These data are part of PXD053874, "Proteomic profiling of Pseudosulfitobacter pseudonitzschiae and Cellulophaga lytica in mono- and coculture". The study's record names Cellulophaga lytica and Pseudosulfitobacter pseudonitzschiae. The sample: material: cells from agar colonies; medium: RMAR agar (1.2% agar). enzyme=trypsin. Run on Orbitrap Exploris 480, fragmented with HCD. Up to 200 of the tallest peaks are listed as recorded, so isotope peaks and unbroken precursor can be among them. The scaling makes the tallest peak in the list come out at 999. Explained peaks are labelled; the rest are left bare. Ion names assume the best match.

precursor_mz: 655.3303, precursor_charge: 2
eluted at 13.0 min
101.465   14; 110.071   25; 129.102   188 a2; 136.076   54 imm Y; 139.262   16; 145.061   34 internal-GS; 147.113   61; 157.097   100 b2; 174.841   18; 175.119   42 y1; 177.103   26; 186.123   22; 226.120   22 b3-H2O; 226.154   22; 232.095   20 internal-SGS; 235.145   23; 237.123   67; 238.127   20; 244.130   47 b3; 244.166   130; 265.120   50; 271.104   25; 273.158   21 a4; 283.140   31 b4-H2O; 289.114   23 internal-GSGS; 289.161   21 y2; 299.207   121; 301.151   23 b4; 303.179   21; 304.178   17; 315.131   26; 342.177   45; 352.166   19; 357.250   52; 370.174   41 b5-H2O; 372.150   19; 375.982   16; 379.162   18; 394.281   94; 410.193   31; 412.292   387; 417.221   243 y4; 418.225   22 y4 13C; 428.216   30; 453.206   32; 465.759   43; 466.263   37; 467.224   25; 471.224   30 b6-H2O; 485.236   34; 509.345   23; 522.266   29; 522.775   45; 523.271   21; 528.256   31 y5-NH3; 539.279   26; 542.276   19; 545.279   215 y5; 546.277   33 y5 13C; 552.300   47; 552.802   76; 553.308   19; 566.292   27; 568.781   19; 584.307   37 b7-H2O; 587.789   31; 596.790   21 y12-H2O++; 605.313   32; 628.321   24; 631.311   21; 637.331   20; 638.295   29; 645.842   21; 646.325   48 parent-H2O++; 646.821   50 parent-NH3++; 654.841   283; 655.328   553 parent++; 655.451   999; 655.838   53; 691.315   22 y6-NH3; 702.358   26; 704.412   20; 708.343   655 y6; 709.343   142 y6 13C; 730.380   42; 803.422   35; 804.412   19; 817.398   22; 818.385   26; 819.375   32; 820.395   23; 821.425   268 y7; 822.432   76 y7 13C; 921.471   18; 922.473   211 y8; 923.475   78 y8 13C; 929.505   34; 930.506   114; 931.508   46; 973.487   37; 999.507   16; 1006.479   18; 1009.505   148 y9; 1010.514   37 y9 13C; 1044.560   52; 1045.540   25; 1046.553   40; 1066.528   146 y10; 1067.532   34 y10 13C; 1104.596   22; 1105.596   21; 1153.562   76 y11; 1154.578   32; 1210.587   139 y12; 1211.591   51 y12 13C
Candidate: VGSGSTIYQGANR, firm, 99%
Modifications: none
Elemental formula: C54H88N18O20
Bond coverage: 11 of 12
Protein match: TonB-dependent receptor (Celly_1047, F0RES1)
Taxon: Cellulophaga lytica